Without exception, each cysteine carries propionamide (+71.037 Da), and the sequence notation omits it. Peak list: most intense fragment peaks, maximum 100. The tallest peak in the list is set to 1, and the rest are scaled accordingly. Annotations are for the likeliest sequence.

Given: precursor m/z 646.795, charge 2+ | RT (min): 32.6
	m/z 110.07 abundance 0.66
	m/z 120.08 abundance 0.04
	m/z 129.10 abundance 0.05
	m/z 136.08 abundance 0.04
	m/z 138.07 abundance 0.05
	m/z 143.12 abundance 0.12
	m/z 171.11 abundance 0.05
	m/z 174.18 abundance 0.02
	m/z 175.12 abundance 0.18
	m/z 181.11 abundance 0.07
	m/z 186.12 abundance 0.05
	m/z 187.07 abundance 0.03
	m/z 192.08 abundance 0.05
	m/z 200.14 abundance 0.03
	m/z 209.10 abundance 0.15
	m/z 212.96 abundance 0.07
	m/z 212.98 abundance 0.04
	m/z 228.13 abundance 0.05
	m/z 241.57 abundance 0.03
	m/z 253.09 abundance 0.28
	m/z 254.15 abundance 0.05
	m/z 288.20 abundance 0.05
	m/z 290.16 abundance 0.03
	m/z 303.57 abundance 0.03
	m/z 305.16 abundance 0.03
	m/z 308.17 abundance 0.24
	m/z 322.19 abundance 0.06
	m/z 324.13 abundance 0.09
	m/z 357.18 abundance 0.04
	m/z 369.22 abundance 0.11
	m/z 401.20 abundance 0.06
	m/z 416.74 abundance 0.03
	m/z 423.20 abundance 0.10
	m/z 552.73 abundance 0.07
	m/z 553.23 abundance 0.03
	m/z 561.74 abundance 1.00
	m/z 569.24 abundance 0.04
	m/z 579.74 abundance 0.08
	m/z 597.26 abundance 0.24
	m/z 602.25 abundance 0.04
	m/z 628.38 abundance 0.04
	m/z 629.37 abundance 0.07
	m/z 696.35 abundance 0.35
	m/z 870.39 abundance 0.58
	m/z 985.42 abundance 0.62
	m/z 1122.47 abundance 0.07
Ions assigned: 110.07 [imm H]; 120.08 [imm F]; 136.08 [imm Y]; 143.12 [a2]; 171.11 [b2]; 175.12 [y1]; 181.11 [int AH-28]; 209.10 [int AH]; 253.09 [int HD]; 290.16 [b3-18]; 305.16 [y2-17]; 308.17 [b3]; 322.19 [y2]; 324.13 [int AHD]; 423.20 [b4]; 552.73 [y8-18^2+]; 553.23 [y8-17^2+]; 561.74 [y8^2+]; 597.26 [y9^2+]; 696.35 [y5]; 870.39 [y6]; 985.42 [y7]; 1122.47 [y8]
Sequences that fit: {"VAHDCPNYFR": 0.99}
Molecular formula: C57H81N17O16S; Monoisotopic mass: 1291.5768 Da; Bonds covered: 7 of 9; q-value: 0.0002; Species: Bos taurus; Neutral mass: 1291.575 Da; Peptide ends: one end was not made by the enzyme; Order not shown by the fragments: P6-Y8

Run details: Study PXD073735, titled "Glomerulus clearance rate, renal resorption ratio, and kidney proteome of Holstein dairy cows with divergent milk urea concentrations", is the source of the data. Taxonomy: Bos taurus. Experimental condition: strain: German Holstein; material: kidney cortex and medulla; medium: total mixed ration, 15% crude protein. The digestion used trypsin. Which instrument? Q Exactive HF.